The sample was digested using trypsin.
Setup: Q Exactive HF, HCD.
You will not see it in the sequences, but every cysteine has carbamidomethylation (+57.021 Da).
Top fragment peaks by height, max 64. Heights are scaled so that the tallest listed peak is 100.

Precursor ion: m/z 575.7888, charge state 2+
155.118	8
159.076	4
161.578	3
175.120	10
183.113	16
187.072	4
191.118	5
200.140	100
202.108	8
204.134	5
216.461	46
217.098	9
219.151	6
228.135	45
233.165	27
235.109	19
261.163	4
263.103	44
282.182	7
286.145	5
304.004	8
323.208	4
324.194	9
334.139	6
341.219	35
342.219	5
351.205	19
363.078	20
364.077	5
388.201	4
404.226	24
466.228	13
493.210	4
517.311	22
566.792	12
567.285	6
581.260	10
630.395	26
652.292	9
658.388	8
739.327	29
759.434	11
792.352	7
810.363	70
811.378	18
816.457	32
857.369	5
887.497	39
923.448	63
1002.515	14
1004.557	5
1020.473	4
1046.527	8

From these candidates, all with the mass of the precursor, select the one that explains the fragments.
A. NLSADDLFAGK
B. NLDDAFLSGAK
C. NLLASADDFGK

Which one? C, NLLASADDFGK.

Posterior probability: 0.99
Peak assignments: 204.134: y2 | 351.205: y3 | 466.228: y4 | 581.260: y5 | 652.292: y6 | 739.327: y7 | 810.363: y8 | 923.448: y9 | 228.135: b2 | 341.219: b3 | 792.352: y8-H2O | 323.208: b3-H2O | 324.194: b3-NH3 | 200.140: a2 | 159.076: internal-AS | 187.072: internal-AD
Another precursor seems to contribute: FDAGELITQR (2+), giving 175.120: y1 | 263.103: b2 | 334.139: b3 | 404.226: y3 | 517.311: y4 | 630.395: y5 | 759.434: y6 | 816.457: y7 | 887.497: y8